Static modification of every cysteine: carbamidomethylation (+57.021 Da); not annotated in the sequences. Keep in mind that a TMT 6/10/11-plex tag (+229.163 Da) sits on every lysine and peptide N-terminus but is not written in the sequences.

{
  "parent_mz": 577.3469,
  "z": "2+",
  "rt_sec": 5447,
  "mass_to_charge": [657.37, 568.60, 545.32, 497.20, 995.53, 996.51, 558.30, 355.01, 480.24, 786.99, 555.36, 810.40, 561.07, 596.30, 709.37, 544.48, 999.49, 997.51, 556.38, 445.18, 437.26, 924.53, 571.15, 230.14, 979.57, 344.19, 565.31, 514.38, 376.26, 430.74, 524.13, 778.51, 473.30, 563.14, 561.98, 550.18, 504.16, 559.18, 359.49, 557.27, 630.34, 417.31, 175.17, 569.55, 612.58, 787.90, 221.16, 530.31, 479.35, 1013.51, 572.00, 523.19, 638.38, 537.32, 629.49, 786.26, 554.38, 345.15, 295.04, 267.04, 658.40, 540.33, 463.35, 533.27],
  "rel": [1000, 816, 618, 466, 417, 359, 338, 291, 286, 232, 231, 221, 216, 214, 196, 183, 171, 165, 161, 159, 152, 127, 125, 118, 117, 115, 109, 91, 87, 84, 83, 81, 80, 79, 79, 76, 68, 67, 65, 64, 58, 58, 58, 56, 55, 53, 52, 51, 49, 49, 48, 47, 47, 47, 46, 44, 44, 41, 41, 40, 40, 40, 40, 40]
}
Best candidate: NTIVPPQR
Chance of being right: 98%
Chemical formula: C48[13C]4H89N14[15N]O14
Calculated monoisotopic mass: 1152.6818 Da
Mass error: -2.2 ppm
Bonds covered: 5 of 7
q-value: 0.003
Taxon: Rattus norvegicus
Peptide ends: one end was not made by the enzyme
Order taken from the database: P5-Q7
Fragment assignments: 175.17: y1, 344.19: b1, 417.31: a2, 445.18: b2, 480.24: y4-NH3, 497.20: y4, 530.31: a3, 540.33: b3-H2O, 558.30: b3, 559.18: b3 13C, 568.60: p-H2O(2+), 596.30: y5, 657.37: b4, 658.40: b4 13C, 709.37: y6, 810.40: y7, 979.57: b7

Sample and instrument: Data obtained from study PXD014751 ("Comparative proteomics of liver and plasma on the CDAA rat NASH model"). In terms of species, the sample is from Rattus norvegicus. Recorded for this sample: strain: Han Wistar (RjHan:WI); time: 12 weeks on diet; diet: CDAA and CSAA animals mixed in one TMT plex. For digestion, trypsin was used. These are CID spectra acquired on Orbitrap Fusion Lumos. Fragment masses are of low resolution, good to about 0.5 m/z.